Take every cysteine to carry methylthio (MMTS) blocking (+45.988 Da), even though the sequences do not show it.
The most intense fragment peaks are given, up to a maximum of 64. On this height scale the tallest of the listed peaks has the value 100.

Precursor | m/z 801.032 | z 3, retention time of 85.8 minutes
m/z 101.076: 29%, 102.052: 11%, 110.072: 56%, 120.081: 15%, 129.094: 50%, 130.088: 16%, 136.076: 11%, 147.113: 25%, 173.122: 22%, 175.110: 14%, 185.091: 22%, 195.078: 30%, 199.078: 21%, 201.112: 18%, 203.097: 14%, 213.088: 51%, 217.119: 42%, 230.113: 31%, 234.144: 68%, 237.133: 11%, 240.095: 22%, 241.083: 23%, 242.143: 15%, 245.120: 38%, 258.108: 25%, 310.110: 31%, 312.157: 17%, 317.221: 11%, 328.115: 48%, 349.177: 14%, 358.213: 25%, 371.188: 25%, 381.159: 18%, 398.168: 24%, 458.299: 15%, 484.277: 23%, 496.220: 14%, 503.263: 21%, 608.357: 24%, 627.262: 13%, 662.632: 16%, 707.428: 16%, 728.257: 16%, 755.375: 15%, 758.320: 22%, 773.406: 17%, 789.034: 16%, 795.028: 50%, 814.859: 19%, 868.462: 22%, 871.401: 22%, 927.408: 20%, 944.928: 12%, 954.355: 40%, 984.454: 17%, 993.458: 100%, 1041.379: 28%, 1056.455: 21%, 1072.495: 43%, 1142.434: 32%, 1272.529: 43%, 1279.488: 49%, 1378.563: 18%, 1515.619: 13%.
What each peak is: 147.113 -> y1 +K, 234.144 -> y2 +S, 349.177 -> y3 +D, 728.257 -> y6 +TCE, 954.355 -> y8 +PE, 1041.379 -> y9 +S, 1142.434 -> y10 +T, 1279.488 -> y11 +H, 1378.563 -> y12 +V, 1515.619 -> y13 +H, 758.320 -> y13^2+, 814.859 -> y14^2+ +L, 871.401 -> y15^2+ +L, 944.928 -> y16^2+ +F, 993.458 -> y17^2+ +P, 1072.495 -> y19^2+ +SA, 258.108 -> b2 +QE, 130.088 -> y1-NH3, 217.119 -> y2-NH3, 984.454 -> y17-H2O^2+, 240.095 -> b2-H2O, 241.083 -> b2-NH3, 328.115 -> b3-NH3, 398.168 -> b4-H2O, 755.375 -> b7-H2O, 868.462 -> b8-H2O, 503.263 -> b9-H2O^2+, 230.113 -> a2, 795.028 -> precursor-H2O^3+, 185.091 -> int. SP, 237.133 -> int. HV, 358.213 -> int. PFL, 608.357 -> int. PFLLH, 707.428 -> int. PFLLHV, 110.072 -> imm. H, 120.081 -> imm. F
Candidate peptides:
  QESAPFLLHVHTSPETCEDSK: confident
Modifications: only the fixed ones
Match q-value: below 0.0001
Stretches of unproven order: Q1-E2, S3-A4, P14-E15, T16-E18

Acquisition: Origin (species): Gallus gallus. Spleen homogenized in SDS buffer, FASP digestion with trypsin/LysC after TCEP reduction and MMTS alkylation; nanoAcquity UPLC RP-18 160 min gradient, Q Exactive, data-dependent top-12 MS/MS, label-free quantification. Recorded for this sample: strain: specific-pathogen-free White Leghorn; material: spleen; time: 4 days post-infection. Proteins were proteolysed with trypsin. These spectra were measured on Q Exactive.